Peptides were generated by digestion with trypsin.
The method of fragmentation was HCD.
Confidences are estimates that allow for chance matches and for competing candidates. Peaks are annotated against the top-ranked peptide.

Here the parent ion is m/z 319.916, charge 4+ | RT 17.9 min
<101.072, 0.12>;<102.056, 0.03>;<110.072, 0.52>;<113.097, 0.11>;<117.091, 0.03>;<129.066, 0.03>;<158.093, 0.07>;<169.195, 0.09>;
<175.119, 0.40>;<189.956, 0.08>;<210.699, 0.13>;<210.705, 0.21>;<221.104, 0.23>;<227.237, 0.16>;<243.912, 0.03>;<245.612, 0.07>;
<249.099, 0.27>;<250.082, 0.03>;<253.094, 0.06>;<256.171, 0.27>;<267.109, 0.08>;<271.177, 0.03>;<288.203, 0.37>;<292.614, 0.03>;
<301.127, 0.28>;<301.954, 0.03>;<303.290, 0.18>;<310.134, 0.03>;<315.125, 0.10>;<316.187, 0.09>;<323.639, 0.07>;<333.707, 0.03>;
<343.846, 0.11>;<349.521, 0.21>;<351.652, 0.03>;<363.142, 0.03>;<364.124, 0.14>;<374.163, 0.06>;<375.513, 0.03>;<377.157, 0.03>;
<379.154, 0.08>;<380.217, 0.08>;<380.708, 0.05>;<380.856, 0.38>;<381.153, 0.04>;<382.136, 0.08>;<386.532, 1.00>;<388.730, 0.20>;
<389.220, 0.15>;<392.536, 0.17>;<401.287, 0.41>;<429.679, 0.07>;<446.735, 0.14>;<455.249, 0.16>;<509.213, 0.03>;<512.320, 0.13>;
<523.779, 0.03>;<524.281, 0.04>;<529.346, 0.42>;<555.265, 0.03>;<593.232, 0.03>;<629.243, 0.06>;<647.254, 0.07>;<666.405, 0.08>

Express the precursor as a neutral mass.
The neutral mass is 1275.635 Da, from (m/z − 1.00728) × 4.

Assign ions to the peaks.
* 175.12 = y1
* 288.20 = y2
* 401.29 = y3
* 529.35 = y4
* 666.41 = y5
* 333.71 = y5++
* 455.25 = y7++
* 523.78 = y8++
* 349.52 = y8+++
* 392.54 = y9+++
* 158.09 = y1-NH3
* 271.18 = y2-NH3
* 512.32 = y4-NH3
* 389.22 = y6-NH3++
* 446.74 = y7-NH3++
* 593.23 = b5-H2O
* 429.68 = b7-H2O++
* 364.12 = int(EHD-H2O)
* 381.15 = int(HDQ)
* 382.14 = int(EHD)
* 509.21 = int(DQHQ)
* 101.07 = immonium Q
* 102.06 = immonium E
* 110.07 = immonium H
* 524.28 = y8++ iso1

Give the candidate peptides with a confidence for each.
TEHDQHQLLR [confident, 99%]

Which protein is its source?
G patch domain-containing protein 2 (GPATCH2, Q9NW75), residues 398 to 407.

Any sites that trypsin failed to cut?
Missed sites: 0.

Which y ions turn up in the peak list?
y1, y2, y3, y4, y5, y7, y8 and y9.